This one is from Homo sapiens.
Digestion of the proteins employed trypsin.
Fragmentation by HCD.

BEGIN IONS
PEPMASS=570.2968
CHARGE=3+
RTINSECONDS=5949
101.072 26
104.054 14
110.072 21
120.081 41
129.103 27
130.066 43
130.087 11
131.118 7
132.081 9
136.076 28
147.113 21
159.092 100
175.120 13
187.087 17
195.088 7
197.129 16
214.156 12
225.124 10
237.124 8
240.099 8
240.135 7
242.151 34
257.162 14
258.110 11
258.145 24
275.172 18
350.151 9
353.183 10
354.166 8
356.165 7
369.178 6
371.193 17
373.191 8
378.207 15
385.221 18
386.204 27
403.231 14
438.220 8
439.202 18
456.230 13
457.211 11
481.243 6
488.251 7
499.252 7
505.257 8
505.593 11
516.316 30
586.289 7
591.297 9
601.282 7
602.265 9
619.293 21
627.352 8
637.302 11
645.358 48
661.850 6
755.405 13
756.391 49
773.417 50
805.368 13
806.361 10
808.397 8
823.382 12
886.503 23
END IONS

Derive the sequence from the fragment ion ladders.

Precursor (3+) at m/z 570.2968: neutral mass 1707.869 Da.

y ladder, read from the C-terminal end, beginning with water plus a proton (19.018):
y1 147.113: +128.095 = K
y2 275.172: +128.059 = Q
y3 403.231: +128.059 = Q
y4 516.316: +113.085 = L/I
y5 645.358: +129.042 = E
y6 773.417: +128.059 = Q
y7 886.503: +113.086 = L/I
Remaining mass between the last y ion and MH+: 822.37 = a gap of unknown composition

Reading from the N-terminal end, the b series starts at a proton (1.007):
b2 242.151: +241.144 = a gap that could be L/I + Q
b3 373.191: +131.040 = M
b5 637.302: +264.111 = a gap that could be T + Y
b6 823.382: +186.080 = W

From these steps alone: [241.144]M[264.111]WLQELQQK. L is written for L/I.

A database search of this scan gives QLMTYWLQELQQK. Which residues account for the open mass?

241.144: QL, 241.143 by calculation
264.111: TY, 264.111 by calculation
Whole peptide: calculated 1707.865 Da, measured 1707.869.

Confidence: high
Matched peaks: [(159.092, "imm(W)"), (773.417, "y6+"), (756.391, "y6-NH3+"), (645.358, "y5+"), (242.151, "b2+"), (516.316, "y4+"), (136.076, "imm(Y)"), (386.204, "y3-NH3+"), (129.103, "y1-H2O+"), (101.072, "a1+"), (258.145, "y2-NH3+"), (886.503, "y7+"), (619.293, "b5-H2O+"), (147.113, "y1+"), (275.172, "y2+"), (385.221, "y3-H2O+"), (371.193, "int LQE"), (378.207, "y6-H2O++"), (257.162, "y2-H2O+"), (403.231, "y3+"), (104.054, "imm(M)"), (456.230, "b4-H2O+"), (755.405, "y6-H2O+"), (805.368, "b6-H2O+"), (214.156, "a2+"), (823.382, "b6+"), (258.110, "int QE"), (637.302, "b5+"), (130.087, "y1-NH3+"), (457.211, "b4-NH3+"), (225.124, "b2-NH3+"), (353.183, "int LQE-H2O"), (806.361, "b6-NH3+"), (350.151, "int YW"), (591.297, "int YWLQ"), (627.352, "y5-H2O+"), (373.191, "b3+"), (240.099, "int QE-H2O"), (499.252, "int QELQ"), (356.165, "b3-NH3+")]